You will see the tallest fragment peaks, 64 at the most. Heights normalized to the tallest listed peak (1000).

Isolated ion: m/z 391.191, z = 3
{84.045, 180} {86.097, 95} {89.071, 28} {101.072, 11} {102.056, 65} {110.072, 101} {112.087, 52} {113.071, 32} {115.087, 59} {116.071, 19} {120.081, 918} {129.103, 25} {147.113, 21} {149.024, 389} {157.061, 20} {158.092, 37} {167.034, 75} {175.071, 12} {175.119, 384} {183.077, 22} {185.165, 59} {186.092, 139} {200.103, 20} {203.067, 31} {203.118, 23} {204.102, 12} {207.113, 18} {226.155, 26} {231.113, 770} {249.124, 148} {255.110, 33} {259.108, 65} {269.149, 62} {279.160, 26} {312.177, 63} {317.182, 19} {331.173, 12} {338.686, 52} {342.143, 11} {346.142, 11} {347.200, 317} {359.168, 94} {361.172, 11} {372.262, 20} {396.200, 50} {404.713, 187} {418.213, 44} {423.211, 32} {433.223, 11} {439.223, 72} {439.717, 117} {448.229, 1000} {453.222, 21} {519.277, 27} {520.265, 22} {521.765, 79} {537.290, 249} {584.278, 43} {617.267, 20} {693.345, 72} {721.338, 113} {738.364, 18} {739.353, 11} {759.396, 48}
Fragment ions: 175.119 is y1; 312.177 is y2; 537.290 is y4; 269.149 is y4^2; 347.200 is y5^2; 404.713 is y6^2; 448.229 is y7^2; 521.765 is y8^2; 158.092 is y1-NH3; 423.211 is y3-NH3; 519.277 is y4-H2O; 520.265 is y4-NH3; 338.686 is y5-NH3^2; 396.200 is y6-NH3^2; 439.223 is y7-H2O^2; 439.717 is y7-NH3^2; 259.108 is b2-H2O; 346.142 is b3-H2O; 617.267 is b5-H2O; 102.056 is a1; 249.124 is a2; 175.071 is internal SD-CO; 203.067 is internal SD; 359.168 is internal SDR; 84.045 is Q-NH3 immonium; 101.072 is Q immonium; 110.072 is H immonium; 112.087 is R-NH3 immonium; 120.081 is F immonium
Putative IDs: {"Q[Deamidated]FSDRPQHR": "high"}
PTMs: deamidation on Q1
Elemental formula: C49H74N18O16
Theoretical neutral mass: 1170.5530 Da
Intensity explained: 65%
Order taken from the database: P6-Q7

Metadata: The biological material was derived from Xenopus tropicalis. Sample conditions: material: whole embryo lysate, soluble fraction; genotype: mink1 crispant; treatment: Cas9 with mink1 sgRNA injection; time: stage 12. Measured on LTQ Orbitrap Elite.